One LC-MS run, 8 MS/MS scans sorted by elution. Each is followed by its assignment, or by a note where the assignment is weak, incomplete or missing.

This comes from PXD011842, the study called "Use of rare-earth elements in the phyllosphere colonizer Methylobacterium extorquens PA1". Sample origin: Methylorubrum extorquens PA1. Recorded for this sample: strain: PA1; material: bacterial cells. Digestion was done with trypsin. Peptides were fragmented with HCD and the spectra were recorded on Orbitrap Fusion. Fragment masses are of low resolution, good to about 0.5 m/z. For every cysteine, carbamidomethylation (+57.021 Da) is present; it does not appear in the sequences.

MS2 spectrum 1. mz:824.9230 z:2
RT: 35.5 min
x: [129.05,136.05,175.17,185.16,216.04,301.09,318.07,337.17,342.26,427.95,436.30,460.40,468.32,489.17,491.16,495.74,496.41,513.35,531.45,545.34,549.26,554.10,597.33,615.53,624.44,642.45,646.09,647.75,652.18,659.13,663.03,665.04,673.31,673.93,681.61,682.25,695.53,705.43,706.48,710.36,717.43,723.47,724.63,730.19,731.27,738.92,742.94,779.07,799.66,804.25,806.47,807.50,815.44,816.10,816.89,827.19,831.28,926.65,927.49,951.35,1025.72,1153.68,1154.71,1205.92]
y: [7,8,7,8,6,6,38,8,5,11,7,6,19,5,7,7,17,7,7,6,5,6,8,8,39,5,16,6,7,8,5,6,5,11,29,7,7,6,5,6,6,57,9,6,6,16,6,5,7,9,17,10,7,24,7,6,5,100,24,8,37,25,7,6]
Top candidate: TADAHQVPAGGALAVDR, probability 99%
PTMs: none | Formula: C69H113N23O24 | Calculated monoisotopic mass: 1647.8329 Da | Mass error: -0.9 ppm | Bond coverage: 8 of 16
Peaks accounted for:
m/z 175.17: y1
m/z 342.26: b4-NH3
m/z 460.40: y4
m/z 468.32: a5
m/z 496.41: b5
m/z 624.44: b6
m/z 646.09: y13++
m/z 681.61: y14++
m/z 695.53: a7
m/z 705.43: b7-H2O
m/z 723.47: b7
m/z 724.63: b7 M+1
m/z 738.92: y15++
m/z 816.10: prec-H2O++
m/z 926.65: y10
m/z 927.49: y10 M+1
m/z 1025.72: y11
m/z 1153.68: y12
m/z 1154.71: y12 M+1

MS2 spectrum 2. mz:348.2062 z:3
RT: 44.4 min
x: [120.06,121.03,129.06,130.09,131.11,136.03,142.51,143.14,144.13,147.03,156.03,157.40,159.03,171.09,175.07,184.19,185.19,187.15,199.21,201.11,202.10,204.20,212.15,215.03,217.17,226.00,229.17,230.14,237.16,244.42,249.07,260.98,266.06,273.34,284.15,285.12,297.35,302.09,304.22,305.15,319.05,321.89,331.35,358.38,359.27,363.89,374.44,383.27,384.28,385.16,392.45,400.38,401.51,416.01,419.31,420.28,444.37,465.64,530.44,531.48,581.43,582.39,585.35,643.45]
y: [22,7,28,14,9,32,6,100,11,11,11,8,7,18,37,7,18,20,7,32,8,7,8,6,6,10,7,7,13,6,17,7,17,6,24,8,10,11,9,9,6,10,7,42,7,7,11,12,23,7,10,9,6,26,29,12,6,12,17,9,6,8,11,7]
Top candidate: GLAGTLFVHK, probability 99%
PTMs: none | Formula: C49H79N13O12 | Calculated monoisotopic mass: 1041.5971 Da | Mass error: -0.3 ppm | Bond coverage: 6 of 9
Peaks accounted for:
m/z 120.06: F immonium
m/z 129.06: y1-H2O
m/z 143.14: a2
m/z 147.03: y1
m/z 171.09: b2
m/z 201.11: b5++
m/z 284.15: y2
m/z 383.27: y3
m/z 530.44: y4
m/z 643.45: y5

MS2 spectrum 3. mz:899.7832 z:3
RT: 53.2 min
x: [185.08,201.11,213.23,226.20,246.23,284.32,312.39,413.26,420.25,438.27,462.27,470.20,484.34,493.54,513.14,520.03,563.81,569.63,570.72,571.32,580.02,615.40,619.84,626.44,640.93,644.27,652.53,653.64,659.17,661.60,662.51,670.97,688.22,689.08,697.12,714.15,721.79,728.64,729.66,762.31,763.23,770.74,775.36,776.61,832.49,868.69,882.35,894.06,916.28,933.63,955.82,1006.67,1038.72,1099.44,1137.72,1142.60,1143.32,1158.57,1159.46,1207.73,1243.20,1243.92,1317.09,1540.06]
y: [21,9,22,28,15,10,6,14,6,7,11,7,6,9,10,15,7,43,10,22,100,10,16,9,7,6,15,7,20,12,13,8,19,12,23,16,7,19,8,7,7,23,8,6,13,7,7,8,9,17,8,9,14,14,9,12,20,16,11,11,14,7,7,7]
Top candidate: IRESELPVNVTTAEPQTGSPETDAR, probability 99%
PTMs: none | Formula: C112H185N33O44 | Calculated monoisotopic mass: 2696.3253 Da | Mass error: +0.9 ppm | Bond coverage: 13 of 24
Peaks accounted for:
m/z 246.23: y2
m/z 413.26: b7++
m/z 462.27: y4
m/z 520.03: b9++
m/z 569.63: b10++
m/z 580.02: y11++
m/z 615.40: b5
m/z 619.84: b11++
m/z 644.27: y12++
m/z 661.60: b12-H2O++
m/z 688.22: y6
m/z 697.12: b13-H2O++
m/z 728.64: b6
m/z 729.66: b6 M+1
m/z 770.74: b14++
m/z 775.36: y7
m/z 832.49: y8
m/z 894.06: prec-H2O+++
m/z 933.63: y9 or b17++
m/z 1038.72: b9
m/z 1137.72: b10
m/z 1158.57: y11
m/z 1159.46: y11 M+1
m/z 1540.06: b14

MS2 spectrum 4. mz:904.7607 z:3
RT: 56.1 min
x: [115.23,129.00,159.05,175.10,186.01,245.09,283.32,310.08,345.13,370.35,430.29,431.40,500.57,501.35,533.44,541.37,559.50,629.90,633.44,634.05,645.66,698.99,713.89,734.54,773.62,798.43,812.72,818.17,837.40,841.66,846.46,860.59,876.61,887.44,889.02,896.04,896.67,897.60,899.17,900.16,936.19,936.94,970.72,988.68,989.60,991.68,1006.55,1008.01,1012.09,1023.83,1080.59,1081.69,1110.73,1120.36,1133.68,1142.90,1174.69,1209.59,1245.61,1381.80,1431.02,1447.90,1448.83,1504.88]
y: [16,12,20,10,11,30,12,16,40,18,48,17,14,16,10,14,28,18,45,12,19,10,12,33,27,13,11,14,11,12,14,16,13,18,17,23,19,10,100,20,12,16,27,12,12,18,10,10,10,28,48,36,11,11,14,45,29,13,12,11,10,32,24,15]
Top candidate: RAGSEEAWTWASDGKGSYTLEPASR, probability 99%
PTMs: none | Formula: C117H174N34O41 | Calculated monoisotopic mass: 2711.2576 Da | Mass error: +1.0 ppm | Bond coverage: 15 of 24
Peaks accounted for:
m/z 159.05: W immonium
m/z 175.10: y1
m/z 430.29: y4
m/z 431.40: y4 M+1
m/z 501.35: b5
m/z 559.50: y5
m/z 633.44: y12++
m/z 734.54: y14++
m/z 773.62: y7
m/z 818.17: b23+++
m/z 887.44: b8
m/z 889.02: b17++
m/z 899.17: prec-H2O+++
m/z 970.72: b18++ or b9-H2O
m/z 988.68: b9
m/z 1006.55: y18++ or y9-NH3
m/z 1012.09: b19-H2O++
m/z 1023.83: y9
m/z 1080.59: y10
m/z 1081.69: y10 M+1
m/z 1174.69: b10
m/z 1245.61: b11
m/z 1447.90: b13
m/z 1448.83: b13 M+1
m/z 1504.88: b14

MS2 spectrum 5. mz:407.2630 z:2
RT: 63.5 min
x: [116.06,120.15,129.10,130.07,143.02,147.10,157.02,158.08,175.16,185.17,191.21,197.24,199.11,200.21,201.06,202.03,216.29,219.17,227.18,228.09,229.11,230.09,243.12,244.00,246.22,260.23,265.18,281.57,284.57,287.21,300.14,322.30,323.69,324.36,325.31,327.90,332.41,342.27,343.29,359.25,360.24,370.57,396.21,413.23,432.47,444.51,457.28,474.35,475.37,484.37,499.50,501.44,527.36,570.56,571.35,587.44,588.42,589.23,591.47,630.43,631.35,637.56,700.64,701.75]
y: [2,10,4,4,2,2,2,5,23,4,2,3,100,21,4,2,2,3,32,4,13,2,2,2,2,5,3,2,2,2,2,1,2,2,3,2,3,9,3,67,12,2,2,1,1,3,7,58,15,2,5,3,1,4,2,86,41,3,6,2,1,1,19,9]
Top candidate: LLIDLAR, probability 99%
PTMs: none | Formula: C37H68N10O10 | Calculated monoisotopic mass: 812.5120 Da | Mass error: -0.7 ppm | Bond coverage: 6 of 6
Peaks accounted for:
m/z 175.16: y1
m/z 199.11: a2
m/z 227.18: b2
m/z 246.22: y2
m/z 342.27: y3-NH3
m/z 359.25: y3
m/z 360.24: y3 M+1
m/z 457.28: y4-NH3
m/z 474.35: y4
m/z 475.37: y4 M+1
m/z 587.44: y5
m/z 588.42: y5 M+1
m/z 700.64: y6
m/z 701.75: y6 M+1

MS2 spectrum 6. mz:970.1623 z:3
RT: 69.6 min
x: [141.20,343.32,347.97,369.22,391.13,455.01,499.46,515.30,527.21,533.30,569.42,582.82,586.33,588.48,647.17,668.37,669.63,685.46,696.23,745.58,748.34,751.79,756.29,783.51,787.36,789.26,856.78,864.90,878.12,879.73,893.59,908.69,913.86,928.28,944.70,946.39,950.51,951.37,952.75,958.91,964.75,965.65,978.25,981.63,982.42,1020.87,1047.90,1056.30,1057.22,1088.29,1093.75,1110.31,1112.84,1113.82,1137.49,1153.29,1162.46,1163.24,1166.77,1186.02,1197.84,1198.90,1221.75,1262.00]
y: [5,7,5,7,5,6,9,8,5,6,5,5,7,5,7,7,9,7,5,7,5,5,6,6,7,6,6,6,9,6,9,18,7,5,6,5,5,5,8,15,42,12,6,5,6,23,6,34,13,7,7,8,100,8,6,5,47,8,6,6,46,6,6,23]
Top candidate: ANSNQAVLATLAHQGAGMDIVSEGELRR, probability 90%
PTMs: none | Formula: C120H202N40O42S | Calculated monoisotopic mass: 2907.4621 Da | Mass error: +1.0 ppm | Bond coverage: 10 of 27
Peaks accounted for:
m/z 369.22: b4-H2O
m/z 515.30: b5
m/z 586.33: b6
m/z 668.37: b7-NH3
m/z 685.46: b7
m/z 745.58: y14++
m/z 878.12: y16++
m/z 908.69: y26+++
m/z 982.42: b20++
m/z 1020.87: y19++
m/z 1056.30: y20++
m/z 1112.84: y21++
m/z 1137.49: b12-NH3
m/z 1162.46: y22++
m/z 1197.84: y23++
m/z 1262.00: y24++

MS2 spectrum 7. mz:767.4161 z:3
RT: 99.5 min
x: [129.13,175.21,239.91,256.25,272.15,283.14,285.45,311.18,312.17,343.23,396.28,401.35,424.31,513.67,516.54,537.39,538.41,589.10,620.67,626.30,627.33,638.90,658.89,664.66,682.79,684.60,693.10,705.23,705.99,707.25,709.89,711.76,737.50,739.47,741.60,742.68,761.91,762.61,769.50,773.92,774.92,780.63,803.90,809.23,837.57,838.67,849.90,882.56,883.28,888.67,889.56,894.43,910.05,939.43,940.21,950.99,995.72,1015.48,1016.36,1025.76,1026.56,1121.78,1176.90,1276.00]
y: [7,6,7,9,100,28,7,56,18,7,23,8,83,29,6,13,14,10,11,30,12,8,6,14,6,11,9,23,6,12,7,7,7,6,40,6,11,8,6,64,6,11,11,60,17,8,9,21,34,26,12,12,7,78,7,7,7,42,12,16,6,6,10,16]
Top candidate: (-17.03)-QGAALLFAHGLNVHFNLIEPR, probability 99%
PTMs: cyclisation to pyroglutamate on the N-terminus | Formula: C107H162N30O27 | Calculated monoisotopic mass: 2299.2226 Da | Mass error: +1.7 ppm | Bond coverage: 15 of 20
Peaks accounted for:
m/z 175.21: y1
m/z 272.15: y2
m/z 311.18: b4
m/z 396.28: a5
m/z 401.35: y3
m/z 424.31: b5
m/z 513.67: y8++
m/z 537.39: b6
m/z 589.10: b12++ or y15+++
m/z 684.60: b7
m/z 705.23: y12++
m/z 707.25: b14++
m/z 711.76: y19+++
m/z 737.50: b8-H2O
m/z 741.60: y6
m/z 742.68: y6 M+1
m/z 780.63: b15++
m/z 809.23: y14++
m/z 837.57: b16++
m/z 882.56: y15++
m/z 888.67: y7
m/z 889.56: y7 M+1
m/z 894.43: b17++
m/z 939.43: y16++
m/z 950.99: b18++
m/z 995.72: y17++
m/z 1015.48: b19++
m/z 1025.76: y8
m/z 1176.90: b12
m/z 1276.00: b13

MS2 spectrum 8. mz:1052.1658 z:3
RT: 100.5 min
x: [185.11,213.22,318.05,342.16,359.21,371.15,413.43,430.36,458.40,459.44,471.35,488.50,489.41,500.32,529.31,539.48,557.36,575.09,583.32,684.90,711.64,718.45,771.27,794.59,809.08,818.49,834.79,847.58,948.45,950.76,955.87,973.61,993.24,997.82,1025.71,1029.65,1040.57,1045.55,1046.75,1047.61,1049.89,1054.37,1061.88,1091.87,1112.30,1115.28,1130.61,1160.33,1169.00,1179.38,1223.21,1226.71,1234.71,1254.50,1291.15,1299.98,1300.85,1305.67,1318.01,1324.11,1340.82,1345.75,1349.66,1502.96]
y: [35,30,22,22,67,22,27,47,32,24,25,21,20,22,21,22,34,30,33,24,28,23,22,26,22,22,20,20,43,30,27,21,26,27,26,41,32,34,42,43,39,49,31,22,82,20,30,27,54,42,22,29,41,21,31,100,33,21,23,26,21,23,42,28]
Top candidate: WGDVVMMLTPDELQGDIYKESLEPNM(+15.99)K, probability 65%; or WGDVVMM(+15.99)LTPDELQGDIYKESLEPNMK, probability 15%; or WGDVVM(+15.99)MLTPDELQGDIYKESLEPNMK, probability 10%
Same sequence; the site is what is uncertain.
Peaks accounted for for the leading candidate:
m/z 318.05: y5++
m/z 359.21: b3
m/z 458.40: b4
m/z 529.31: a5
m/z 557.36: b5
m/z 834.79: y14++
m/z 955.87: y16++
m/z 1061.88: y18++
m/z 1112.30: y19++
m/z 1130.61: b10
m/z 1169.00: y20++
m/z 1254.50: y10
m/z 1299.98: y22++